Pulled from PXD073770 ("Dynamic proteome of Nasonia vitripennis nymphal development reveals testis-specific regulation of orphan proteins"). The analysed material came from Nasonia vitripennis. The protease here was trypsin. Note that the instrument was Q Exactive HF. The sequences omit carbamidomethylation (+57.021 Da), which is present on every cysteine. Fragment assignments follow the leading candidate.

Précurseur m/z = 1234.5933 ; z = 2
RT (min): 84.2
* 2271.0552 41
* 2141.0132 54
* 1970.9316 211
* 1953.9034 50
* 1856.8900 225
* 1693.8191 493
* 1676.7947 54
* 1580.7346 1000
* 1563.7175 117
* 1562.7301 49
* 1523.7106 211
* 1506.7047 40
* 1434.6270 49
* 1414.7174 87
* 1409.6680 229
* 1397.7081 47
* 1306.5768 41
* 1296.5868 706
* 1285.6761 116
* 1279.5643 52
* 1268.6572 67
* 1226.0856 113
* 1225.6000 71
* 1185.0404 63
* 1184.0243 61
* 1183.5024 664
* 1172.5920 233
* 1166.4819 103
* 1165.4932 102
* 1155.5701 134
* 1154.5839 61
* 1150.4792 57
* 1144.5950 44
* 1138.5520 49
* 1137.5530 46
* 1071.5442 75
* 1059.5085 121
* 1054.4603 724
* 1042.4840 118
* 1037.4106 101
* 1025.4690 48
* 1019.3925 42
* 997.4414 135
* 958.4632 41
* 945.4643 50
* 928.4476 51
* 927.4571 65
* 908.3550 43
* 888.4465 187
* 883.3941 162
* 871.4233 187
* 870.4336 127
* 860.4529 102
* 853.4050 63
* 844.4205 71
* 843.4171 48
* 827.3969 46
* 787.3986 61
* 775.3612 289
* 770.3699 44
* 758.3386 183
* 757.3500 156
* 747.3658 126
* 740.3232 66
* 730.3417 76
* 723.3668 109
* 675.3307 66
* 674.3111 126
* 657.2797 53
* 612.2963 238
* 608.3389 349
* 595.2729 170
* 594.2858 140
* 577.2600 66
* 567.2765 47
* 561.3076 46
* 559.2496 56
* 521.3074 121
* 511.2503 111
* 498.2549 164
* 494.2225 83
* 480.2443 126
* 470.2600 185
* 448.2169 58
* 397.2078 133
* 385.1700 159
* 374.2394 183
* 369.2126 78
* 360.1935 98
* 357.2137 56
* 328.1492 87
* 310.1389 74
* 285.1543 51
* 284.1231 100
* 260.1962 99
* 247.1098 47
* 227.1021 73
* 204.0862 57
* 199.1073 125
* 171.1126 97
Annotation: a2 at 171.1126, b2 at 199.1073, internal PE at 227.1021, y2 at 260.1962, internal PEG at 284.1231, internal GLN at 285.1543, b3-H2O at 310.1389, b3 at 328.1492, y3-NH3 at 357.2137, y3 at 374.2394, b4 at 385.1700, internal PEGL at 397.2078, internal GLNY at 448.2169, a5 at 470.2600, b5-H2O at 480.2443, b5 at 498.2549, internal PEGLN at 511.2503, y4 at 521.3074, b6-H2O at 594.2858, b6-NH3 at 595.2729, y5 at 608.3389, b6 at 612.2963, internal PEGLNY at 674.3111, y6 at 723.3668, a7 at 747.3658, b7-H2O at 757.3500, b7-NH3 at 758.3386, b7 at 775.3612, a8 at 860.4529, b8-H2O at 870.4336, b8-NH3 at 871.4233, y7 at 883.3941, b8 at 888.4465, b9-H2O at 927.4571, b9-NH3 at 928.4476, b9 at 945.4643, y8 at 997.4414, b10-NH3 at 1042.4840, y9 at 1054.4603, b10 at 1059.5085, a11 at 1144.5950, b11-H2O at 1154.5839, b11-NH3 at 1155.5701, y10-H2O at 1165.4932, y10-NH3 at 1166.4819, b11 at 1172.5920, y10 at 1183.5024, parent-NH3++ at 1226.0856, b12-NH3 at 1268.6572, y11-NH3 at 1279.5643, b12 at 1285.6761, y11 at 1296.5868, y12 at 1409.6680, b13 at 1414.7174, y13 at 1523.7106, y14-H2O at 1562.7301, y14-NH3 at 1563.7175, y14 at 1580.7346, y15-NH3 at 1676.7947, y15 at 1693.8191, y16 at 1856.8900, y17-NH3 at 1953.9034, y17 at 1970.9316, y19 at 2141.0132
Candidates, best first:
#1 TPEGLNYLGNIIEGNCDSFNIK 99%
Modifications: only the fixed ones | Intensity explained: 84% | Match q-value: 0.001 | Precursor neutral mass: 2467.172 Da | Cleavage: one end was not made by the enzyme | Order not shown by the fragments: T1-P2, I21-K22